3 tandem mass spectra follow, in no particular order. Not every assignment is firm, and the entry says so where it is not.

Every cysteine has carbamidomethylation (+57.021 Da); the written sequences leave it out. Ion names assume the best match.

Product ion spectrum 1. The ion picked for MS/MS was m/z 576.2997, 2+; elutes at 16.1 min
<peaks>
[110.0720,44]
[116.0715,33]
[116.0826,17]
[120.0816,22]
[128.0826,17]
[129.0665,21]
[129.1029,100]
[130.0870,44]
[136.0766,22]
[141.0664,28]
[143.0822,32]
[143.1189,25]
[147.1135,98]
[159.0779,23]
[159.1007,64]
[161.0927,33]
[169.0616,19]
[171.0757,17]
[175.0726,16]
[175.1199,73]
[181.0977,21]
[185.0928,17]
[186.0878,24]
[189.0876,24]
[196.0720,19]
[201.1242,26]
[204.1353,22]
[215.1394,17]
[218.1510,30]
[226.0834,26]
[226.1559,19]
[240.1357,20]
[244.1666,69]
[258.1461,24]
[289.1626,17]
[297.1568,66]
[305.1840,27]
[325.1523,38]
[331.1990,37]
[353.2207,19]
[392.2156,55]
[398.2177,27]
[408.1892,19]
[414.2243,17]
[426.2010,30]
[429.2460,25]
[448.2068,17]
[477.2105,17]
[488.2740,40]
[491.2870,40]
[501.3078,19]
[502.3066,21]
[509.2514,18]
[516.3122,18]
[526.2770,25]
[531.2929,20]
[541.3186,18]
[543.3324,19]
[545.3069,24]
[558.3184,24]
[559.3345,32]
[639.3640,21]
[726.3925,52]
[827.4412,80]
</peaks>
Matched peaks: 147.1135 is y1 | 204.1353 is y2 | 398.2177 is y4 | 526.2770 is y5 | 639.3640 is y6 | 726.3925 is y7 | 827.4412 is y8 | 414.2243 is y8(2+) | 169.0616 is b2 | 226.0834 is b3 | 325.1523 is b4 | 426.2010 is b5 | 129.1029 is y1-H2O | 130.0870 is y1-NH3 | 509.2514 is y5-NH3 | 408.1892 is b5-H2O | 141.0664 is a2 | 297.1568 is a4 | 240.1357 is internal GVT-H2O | 258.1461 is internal GVT | 110.0720 is imm H
Proposed sequence: AN[Ammonia-loss]GVTSLQGHGK - 65%

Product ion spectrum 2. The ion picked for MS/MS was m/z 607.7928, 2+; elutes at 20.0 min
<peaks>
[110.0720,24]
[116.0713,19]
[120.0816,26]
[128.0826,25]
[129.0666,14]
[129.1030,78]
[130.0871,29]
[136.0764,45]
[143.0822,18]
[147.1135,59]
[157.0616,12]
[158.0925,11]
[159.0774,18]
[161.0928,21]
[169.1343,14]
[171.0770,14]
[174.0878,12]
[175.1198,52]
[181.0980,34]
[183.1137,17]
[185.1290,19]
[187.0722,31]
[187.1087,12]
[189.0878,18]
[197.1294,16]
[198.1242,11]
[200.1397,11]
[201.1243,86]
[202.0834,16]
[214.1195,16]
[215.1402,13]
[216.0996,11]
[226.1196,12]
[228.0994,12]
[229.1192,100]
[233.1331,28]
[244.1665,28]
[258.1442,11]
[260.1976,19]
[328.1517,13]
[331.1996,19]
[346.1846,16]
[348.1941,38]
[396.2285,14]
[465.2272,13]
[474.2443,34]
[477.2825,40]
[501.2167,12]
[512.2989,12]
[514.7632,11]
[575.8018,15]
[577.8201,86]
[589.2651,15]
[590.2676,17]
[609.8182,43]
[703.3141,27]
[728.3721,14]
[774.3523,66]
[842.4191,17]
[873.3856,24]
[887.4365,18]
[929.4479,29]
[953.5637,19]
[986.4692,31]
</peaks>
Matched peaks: 175.1198 is y1 | 512.2989 is y4 | 728.3721 is y6 | 842.4191 is y7 | 929.4479 is y8 | 465.2272 is y8(2+) | 514.7632 is y9(2+) | 187.0722 is b2 | 158.0925 is y1-NH3 | 159.0774 is a2 | 258.1442 is a3 | 110.0720 is imm H
Proposed sequence: GEVSNSEHSLR - 90%
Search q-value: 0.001 | Peptide ends: one end was not made by the enzyme

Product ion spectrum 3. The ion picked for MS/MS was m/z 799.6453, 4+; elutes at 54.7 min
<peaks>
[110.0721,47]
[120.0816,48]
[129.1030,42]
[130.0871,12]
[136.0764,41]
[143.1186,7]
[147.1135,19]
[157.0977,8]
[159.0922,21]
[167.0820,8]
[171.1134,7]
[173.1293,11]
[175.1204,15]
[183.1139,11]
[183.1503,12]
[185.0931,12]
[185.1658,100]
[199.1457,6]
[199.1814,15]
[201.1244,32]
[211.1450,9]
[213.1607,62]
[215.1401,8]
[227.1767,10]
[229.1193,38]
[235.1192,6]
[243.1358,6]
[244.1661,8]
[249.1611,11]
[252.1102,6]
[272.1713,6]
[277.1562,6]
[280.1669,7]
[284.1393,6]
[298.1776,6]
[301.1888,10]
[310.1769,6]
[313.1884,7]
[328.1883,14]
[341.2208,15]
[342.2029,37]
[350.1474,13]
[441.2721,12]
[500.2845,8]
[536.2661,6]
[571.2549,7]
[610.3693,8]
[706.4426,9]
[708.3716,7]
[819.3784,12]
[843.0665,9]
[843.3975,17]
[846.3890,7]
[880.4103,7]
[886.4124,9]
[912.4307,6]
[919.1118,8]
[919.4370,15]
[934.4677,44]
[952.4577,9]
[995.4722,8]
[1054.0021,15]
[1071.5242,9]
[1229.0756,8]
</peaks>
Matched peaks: 175.1204 is y1 | 272.1713 is y2 | 708.3716 is y6 | 934.4677 is y8 | 1071.5242 is y9 | 536.2661 is y9(2+) | 912.4307 is y15(2+) | 1054.0021 is y17(2+) | 819.3784 is y20(3+) | 843.0665 is y21(3+) | 919.1118 is y23(3+) | 213.1607 is b2 | 342.2029 is b3 | 441.2721 is b4 | 185.1658 is a2 | 143.1186 is internal VA-CO | 171.1134 is internal VA | 199.1457 is internal VV | 201.1244 is internal VE-CO | 229.1193 is internal VE | 235.1192 is internal HP | 284.1393 is internal PW | 310.1769 is internal VEV-H2O | 328.1883 is internal VEV | 350.1474 is internal PDH | 110.0721 is imm H | 120.0816 is imm F | 159.0922 is imm W | 843.3975 is y21(3+) 13C
Proposed sequence: LVEVVEAPDHPWFVACQFHPEFTSTPR - 90%
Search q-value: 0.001 | Peptide ends: one end was not made by the enzyme

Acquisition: Protein digestion was performed with trypsin. How were the spectra acquired? On Q Exactive HF-X, using HCD.